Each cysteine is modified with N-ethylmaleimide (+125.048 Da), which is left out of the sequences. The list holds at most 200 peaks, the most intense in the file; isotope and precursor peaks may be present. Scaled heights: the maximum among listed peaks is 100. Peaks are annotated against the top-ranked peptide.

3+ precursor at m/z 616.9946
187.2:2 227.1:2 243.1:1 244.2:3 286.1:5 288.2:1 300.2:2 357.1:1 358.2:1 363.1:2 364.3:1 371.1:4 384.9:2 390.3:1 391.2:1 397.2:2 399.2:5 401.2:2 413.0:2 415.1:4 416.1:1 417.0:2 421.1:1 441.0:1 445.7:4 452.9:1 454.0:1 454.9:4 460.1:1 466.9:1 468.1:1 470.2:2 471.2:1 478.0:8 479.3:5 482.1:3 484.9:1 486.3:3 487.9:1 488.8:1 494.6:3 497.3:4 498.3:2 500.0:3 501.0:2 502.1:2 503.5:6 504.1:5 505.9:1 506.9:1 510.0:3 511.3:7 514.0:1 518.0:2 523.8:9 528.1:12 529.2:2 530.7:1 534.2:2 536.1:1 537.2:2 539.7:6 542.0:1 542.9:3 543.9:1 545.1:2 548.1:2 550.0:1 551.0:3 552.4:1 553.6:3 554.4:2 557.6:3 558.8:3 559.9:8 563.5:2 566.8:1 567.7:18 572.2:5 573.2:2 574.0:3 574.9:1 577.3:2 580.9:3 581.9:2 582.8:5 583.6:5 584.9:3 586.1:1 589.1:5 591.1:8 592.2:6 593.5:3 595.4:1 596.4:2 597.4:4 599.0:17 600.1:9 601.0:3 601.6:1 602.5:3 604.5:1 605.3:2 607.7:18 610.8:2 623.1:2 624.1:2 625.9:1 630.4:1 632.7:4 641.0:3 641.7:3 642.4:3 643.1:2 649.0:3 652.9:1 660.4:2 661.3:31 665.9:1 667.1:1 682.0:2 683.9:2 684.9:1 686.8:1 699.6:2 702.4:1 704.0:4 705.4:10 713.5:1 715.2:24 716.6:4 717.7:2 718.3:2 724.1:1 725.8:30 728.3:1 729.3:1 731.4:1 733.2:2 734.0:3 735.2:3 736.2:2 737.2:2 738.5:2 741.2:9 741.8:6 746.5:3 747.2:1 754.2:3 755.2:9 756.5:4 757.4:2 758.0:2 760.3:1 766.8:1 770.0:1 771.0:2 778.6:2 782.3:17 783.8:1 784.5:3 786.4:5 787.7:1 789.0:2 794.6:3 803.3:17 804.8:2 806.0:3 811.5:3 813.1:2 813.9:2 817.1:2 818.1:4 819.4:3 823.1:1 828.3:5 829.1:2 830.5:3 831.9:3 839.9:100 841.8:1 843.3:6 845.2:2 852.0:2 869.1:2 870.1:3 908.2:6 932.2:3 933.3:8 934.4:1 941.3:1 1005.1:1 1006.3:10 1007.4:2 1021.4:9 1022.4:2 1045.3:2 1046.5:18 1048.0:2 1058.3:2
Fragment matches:
* 286.1 = b3+
* 399.2 = b4+
* 486.3 = y4+
* 528.1 = b5+
* 529.2 = b5+ 13C
* 567.7 = b11++
* 661.3 = y12++
* 715.2 = y6+
* 725.8 = y13++
* 782.3 = y14++
* 803.3 = b15++
* 828.3 = y7+
* 829.1 = y7+ 13C
* 839.9 = y15++
* 1021.4 = b10+
* 1022.4 = b10+ 13C
Suggested sequence: GIDIEGVSHIINDEIPK (prob. 0.99)
PTMs: none
Elemental formula: C81H133N21O28
Theoretical neutral mass: 1847.9629 Da
Precursor neutral mass: 1847.962 Da
Order not shown by the fragments: G1-I2, G6-I10, N12-D13, E14-I15, P16-K17

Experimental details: Proteins were proteolysed with trypsin. Recorded with CID fragmentation (instrument: Orbitrap Fusion Lumos). Fragments were measured at unit resolution, so match them within 0.5 m/z.